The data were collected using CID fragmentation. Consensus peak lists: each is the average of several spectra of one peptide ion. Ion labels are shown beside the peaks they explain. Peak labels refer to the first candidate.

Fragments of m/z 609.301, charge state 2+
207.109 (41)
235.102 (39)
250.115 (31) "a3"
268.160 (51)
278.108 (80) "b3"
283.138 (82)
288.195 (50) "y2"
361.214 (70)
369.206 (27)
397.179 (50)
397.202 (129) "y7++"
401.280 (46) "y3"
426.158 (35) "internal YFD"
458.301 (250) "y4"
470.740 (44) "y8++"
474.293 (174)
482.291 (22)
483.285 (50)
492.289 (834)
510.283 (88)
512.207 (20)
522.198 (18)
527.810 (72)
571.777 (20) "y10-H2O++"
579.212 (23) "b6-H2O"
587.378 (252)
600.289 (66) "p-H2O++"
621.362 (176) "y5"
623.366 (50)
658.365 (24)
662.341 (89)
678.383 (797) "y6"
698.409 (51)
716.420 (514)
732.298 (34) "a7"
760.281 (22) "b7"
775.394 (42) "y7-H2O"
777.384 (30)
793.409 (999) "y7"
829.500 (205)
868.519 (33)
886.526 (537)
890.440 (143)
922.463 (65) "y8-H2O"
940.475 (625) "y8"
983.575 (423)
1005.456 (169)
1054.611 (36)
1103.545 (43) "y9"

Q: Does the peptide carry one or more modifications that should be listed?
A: No modifications to list.

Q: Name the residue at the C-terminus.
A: Arginine (R)

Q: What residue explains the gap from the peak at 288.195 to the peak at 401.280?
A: The peaks are 113.085 apart, matching leucine or isoleucine (L/I) with residue mass 113.084.

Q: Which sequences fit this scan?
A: GGYFDGYGIIR (99%)